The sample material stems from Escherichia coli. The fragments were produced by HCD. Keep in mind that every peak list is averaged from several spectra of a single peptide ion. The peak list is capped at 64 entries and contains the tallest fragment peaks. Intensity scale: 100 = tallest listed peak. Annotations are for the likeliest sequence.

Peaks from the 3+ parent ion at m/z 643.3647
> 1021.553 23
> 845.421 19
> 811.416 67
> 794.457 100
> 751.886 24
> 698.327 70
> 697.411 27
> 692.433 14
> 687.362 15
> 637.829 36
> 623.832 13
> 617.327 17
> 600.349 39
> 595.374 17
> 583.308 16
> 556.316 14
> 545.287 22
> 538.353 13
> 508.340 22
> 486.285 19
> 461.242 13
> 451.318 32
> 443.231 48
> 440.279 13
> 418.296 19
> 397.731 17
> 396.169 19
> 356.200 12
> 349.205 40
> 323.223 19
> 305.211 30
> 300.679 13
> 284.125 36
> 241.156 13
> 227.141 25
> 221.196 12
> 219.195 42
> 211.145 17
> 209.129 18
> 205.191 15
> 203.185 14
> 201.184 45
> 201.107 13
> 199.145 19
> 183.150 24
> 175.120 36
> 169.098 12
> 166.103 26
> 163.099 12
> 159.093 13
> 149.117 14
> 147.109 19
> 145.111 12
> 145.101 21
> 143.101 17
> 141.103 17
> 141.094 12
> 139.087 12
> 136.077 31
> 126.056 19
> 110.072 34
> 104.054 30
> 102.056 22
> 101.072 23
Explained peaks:
| m/z | ion |
|---|---|
| 794.457 | y8 |
| 698.327 | b3 |
| 811.416 | b4 |
| 349.205 | y7++ |
| 600.349 | y6 |
| 175.120 | y1 |
| 136.077 | immonium Y |
| 305.211 | whole tag |
| 697.411 | y7 |
| 1021.553 | b6 |
| 397.731 | y8++ |
| 583.308 | b2 |
| 300.679 | y6++ |
| 440.279 | a1 |
Call: (itraq8)-YDDLPLLPPPGTVAR, 99%
PTMs: an iTRAQ 8-plex tag on the N-terminus | Molecular formula: C82[13C]7H142N21[15N]O25 | Monoisotopic mass: 1927.0722 Da | Intensity explained: 34% | Backbone bonds with an ion: 8 of 14 | Protein: NAD-capped RNA hydrolase NudC (nudC, P32664) | Protein positions: 228-242 | Order not fixed by the main ion series: Y1-D2, P5-L6, P10-A14